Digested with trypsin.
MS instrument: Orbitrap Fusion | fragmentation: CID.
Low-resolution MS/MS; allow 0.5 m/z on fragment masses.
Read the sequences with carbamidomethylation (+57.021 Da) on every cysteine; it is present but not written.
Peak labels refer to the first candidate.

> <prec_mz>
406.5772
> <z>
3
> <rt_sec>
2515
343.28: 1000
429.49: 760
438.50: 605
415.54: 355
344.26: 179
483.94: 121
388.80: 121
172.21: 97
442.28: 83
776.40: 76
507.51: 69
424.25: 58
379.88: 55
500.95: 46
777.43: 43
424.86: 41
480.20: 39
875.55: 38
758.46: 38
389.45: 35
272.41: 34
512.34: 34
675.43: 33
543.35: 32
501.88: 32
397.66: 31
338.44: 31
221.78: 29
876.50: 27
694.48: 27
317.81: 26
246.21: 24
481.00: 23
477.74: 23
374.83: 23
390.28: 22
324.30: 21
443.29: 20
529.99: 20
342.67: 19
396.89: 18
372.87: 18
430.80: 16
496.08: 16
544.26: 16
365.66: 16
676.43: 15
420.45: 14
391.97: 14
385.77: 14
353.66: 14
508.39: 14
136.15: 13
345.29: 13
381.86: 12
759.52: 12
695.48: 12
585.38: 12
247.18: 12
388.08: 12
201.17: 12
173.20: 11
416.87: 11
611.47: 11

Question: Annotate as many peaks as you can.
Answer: 172.21 (y3^2); 221.78 (y4^2); 246.21 (y2); 272.41 (y5^2); 338.44 (b5^2); 343.28 (y3); 388.80 (b6^2); 424.25 (y4-18); 429.49 (b7-18^2); 438.50 (b7^2); 442.28 (y4); 443.29 (y4 13C); 512.34 (b4); 543.35 (y5); 675.43 (b5); 676.43 (b5 13C); 758.46 (b6-18); 759.52 (b6-18 13C); 776.40 (b6); 777.43 (b6 13C); 875.55 (b7); 876.50 (b7 13C)

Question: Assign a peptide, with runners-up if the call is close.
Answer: IRLEYTVPAR [confident]

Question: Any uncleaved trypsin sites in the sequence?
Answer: 1, after R2.

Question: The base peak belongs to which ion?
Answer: The peak at m/z 343.28 is assigned to y3, which represents the last 3 residues (PAR), charge 1+.

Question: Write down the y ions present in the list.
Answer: y2, y3, y4 and y5.